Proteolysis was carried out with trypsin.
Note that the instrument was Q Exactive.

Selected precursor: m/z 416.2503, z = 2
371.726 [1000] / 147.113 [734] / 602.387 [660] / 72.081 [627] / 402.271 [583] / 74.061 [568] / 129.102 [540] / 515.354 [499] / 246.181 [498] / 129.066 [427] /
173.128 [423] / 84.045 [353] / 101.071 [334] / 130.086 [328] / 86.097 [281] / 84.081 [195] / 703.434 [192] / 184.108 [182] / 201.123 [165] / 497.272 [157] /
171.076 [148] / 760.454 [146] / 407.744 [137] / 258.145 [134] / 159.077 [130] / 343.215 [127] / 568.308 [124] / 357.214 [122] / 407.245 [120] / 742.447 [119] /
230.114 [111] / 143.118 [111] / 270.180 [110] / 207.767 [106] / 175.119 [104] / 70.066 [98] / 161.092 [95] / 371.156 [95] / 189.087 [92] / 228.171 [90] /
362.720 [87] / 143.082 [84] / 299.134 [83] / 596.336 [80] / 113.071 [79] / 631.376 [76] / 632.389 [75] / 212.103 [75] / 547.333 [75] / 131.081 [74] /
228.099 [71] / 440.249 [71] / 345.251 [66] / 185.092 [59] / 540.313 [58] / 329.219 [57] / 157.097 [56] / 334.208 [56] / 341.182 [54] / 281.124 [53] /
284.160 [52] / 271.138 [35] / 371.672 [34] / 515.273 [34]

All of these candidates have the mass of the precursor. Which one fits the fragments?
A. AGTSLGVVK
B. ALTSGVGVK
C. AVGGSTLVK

Candidate A. Count the b and y ions that match: 10 for A, 4 for B and 3 for C.

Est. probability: 99%
Ion assignments: [(72.081, "Imm-V"), (74.061, "Imm-T"), (84.081, "Imm-K-NH3"), (86.097, "Imm-L/I"), (101.071, "a2"), (129.066, "b2"), (129.102, "y1-H2O"), (130.086, "y1-NH3"), (131.081, "int(GT-CO)"), (147.113, "y1"), (157.097, "int(GV)"), (159.077, "int(GT)"), (161.092, "int(TS-CO)"), (171.076, "int(TS-H2O)"), (173.128, "int(SL-CO)"), (189.087, "int(TS)"), (201.123, "int(SL)"), (212.103, "b3-H2O"), (228.171, "y2-H2O"), (230.114, "b3"), (246.181, "y2"), (258.145, "int(SLG)"), (270.180, "int(LGV)"), (299.134, "b4-H2O"), (343.215, "y7-H2O(2+)"), (345.251, "y3"), (357.214, "int(SLGV)"), (371.726, "y8-H2O(2+)"), (402.271, "y4"), (407.245, "precursor-H2O(2+)"), (515.354, "y5"), (568.308, "b7-H2O"), (602.387, "y6"), (703.434, "y7"), (742.447, "y8-H2O"), (760.454, "y8")]